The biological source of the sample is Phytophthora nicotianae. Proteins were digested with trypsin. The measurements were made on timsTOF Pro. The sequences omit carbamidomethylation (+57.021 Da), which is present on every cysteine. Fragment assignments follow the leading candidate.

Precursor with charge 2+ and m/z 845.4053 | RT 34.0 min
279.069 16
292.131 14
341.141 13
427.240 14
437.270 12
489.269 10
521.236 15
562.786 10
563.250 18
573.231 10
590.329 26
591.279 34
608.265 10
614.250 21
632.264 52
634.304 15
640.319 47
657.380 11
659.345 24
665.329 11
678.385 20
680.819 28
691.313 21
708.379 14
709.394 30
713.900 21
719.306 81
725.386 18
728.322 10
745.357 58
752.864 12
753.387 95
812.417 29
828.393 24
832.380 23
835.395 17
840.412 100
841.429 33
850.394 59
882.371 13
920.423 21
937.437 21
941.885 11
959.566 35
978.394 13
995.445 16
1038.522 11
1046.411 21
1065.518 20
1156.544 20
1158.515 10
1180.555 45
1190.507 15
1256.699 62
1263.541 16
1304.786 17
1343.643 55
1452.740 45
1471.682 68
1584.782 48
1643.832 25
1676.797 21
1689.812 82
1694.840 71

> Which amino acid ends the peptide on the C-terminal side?
Residue: serine (S).

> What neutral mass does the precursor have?
Taking the proton mass 1.00728 off the m/z and then multiplying by 2 gives 1688.796 Da.

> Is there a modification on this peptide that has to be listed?
The answer is no.

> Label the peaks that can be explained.
y(7)+ 850.39, y(8)+ +S 937.44, y(10)+ +YY 1263.54, b(5)+ 590.33, b(6)+ +Y 753.39, b(7)+ +S 840.41, b(9)+ +PQ 1065.52, b(10)+ +D 1180.56, b(12)+ +YQ 1471.68, b(13)+ +L 1584.78, y(5)-NH3+ 608.27, y(7)-H2O+ 832.38, a(6)+ 725.39, a(7)+ 812.42, p+ 1689.81, PQDYQL internal 745.36

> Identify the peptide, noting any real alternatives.
LLAEYYSPQDYQLS, probability 99%